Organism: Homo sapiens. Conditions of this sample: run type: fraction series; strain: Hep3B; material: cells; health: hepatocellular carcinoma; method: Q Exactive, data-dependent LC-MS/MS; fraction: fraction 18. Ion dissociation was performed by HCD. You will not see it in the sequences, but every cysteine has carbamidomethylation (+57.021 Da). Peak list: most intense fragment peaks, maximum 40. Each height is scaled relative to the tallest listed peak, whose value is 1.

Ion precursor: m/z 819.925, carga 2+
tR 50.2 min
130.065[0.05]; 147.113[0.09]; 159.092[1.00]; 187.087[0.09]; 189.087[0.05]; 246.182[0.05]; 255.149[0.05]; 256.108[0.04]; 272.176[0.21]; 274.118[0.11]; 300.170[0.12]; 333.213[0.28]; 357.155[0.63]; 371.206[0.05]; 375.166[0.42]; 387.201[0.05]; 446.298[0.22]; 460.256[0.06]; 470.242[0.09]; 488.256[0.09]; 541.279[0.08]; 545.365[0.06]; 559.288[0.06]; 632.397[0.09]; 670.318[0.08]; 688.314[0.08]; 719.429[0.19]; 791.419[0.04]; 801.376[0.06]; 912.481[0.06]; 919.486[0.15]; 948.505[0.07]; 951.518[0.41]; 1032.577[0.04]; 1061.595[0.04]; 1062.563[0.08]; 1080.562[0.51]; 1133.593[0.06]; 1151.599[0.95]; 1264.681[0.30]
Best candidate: TSWLAEMTSSVISVK [0.99]
Modifications: none | Formula: C72H119N17O24S | Backbone bonds with an ion: 12 of 14 | Protein match: Coxsackievirus and adenovirus receptor (CXADR, P78310) | Protein's organism: Homo sapiens | Residues the ladder does not order: T1-S2, M7-T8
Annotation:
130.065[0.05] <?>; 147.113[0.09] <y1>; 159.092[1.00] <imm(W)>; 187.087[0.09] <?>; 189.087[0.05] <b2>; 246.182[0.05] <y2>; 255.149[0.05] <?>; 256.108[0.04] <int SW-H2O>; 272.176[0.21] <int WL-CO>; 274.118[0.11] <int SW>; 300.170[0.12] <int WL>; 333.213[0.28] <y3>; 357.155[0.63] <b3-H2O>; 371.206[0.05] <int WLA>; 375.166[0.42] <b3>; 387.201[0.05] <int SWL>; 446.298[0.22] <y4>; 460.256[0.06] <?>; 470.242[0.09] <b4-H2O>; 488.256[0.09] <?>; 541.279[0.08] <b5-H2O>; 545.365[0.06] <y5>; 559.288[0.06] <b5>; 632.397[0.09] <y6>; 670.318[0.08] <b6-H2O>; 688.314[0.08] <?>; 719.429[0.19] <y7>; 791.419[0.04] <?>; 801.376[0.06] <?>; 912.481[0.06] <?>; 919.486[0.15] <?>; 948.505[0.07] <?>; 951.518[0.41] <y9>; 1032.577[0.04] <?>; 1061.595[0.04] <?>; 1062.563[0.08] <?>; 1080.562[0.51] <y10>; 1133.593[0.06] <y11-H2O>; 1151.599[0.95] <y11>; 1264.681[0.30] <y12>